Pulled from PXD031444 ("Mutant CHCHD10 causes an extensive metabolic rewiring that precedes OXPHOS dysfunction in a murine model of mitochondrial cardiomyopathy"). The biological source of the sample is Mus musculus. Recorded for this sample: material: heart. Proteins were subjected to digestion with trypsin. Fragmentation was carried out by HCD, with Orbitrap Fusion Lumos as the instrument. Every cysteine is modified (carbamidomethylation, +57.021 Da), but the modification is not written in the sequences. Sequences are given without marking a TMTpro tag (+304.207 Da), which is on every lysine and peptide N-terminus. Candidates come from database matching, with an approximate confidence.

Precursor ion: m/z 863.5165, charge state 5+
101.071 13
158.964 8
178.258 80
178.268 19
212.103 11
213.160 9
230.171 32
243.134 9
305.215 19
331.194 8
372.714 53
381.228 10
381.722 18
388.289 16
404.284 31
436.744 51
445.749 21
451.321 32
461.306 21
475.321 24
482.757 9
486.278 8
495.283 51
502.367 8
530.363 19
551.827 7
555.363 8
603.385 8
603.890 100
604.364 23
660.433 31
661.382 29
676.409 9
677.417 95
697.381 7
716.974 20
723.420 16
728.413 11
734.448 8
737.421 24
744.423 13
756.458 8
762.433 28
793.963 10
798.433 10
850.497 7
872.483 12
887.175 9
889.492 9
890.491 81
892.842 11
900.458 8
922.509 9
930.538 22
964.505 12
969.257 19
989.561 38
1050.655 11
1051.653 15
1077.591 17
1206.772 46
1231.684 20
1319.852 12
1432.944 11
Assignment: VAEGTQVLELPFKGDDITM[+15.9949]VLILPKPEK
Probability: 90%
Calculated monoisotopic mass: 4312.5114 Da
Error: +8.0 ppm
Backbone bonds with an ion: 14 of 27
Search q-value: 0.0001
Protein: Antithrombin-III (Serpinc1, P32261)
Location: 296-323
Order not shown by the fragments: L8-E9, L10-L21, P26-E27
What each peak is:
101.071 13 Q immonium
158.964 8 ?
178.258 80 ?
178.268 19 ?
212.103 11 ?
213.160 9 int. VL
230.171 32 ?
243.134 9 int. LE
305.215 19 whole tag
331.194 8 ?
372.714 53 ?
381.228 10 ?
381.722 18 ?
388.289 16 ?
404.284 31 b1
436.744 51 ?
445.749 21 ?
451.321 32 y1
461.306 21 ?
475.321 24 b2
482.757 9 ?
486.278 8 ?
495.283 51 ?
502.367 8 int. PK-CO
530.363 19 int. PK
551.827 7 ?
555.363 8 y4^2+
603.385 8 ?
603.890 100 y5^2+
604.364 23 b3
660.433 31 y6^2+
661.382 29 b4
676.409 9 ?
677.417 95 y3
697.381 7 ?
716.974 20 y7^2+
723.420 16 ?
728.413 11 ?
734.448 8 ?
737.421 24 ?
744.423 13 b5-H2O
756.458 8 int. PKPE
762.433 28 b5
793.963 10 ?
798.433 10 ?
850.497 7 ?
872.483 12 b6-H2O
887.175 9 ?
889.492 9 ?
890.491 81 b6
892.842 11 ?
900.458 8 ?
922.509 9 ?
930.538 22 ?
964.505 12 int. PFKGDD
969.257 19 ?
989.561 38 b7
1050.655 11 ?
1051.653 15 ?
1077.591 17 ?
1206.772 46 y5
1231.684 20 b9
1319.852 12 y6
1432.944 11 y7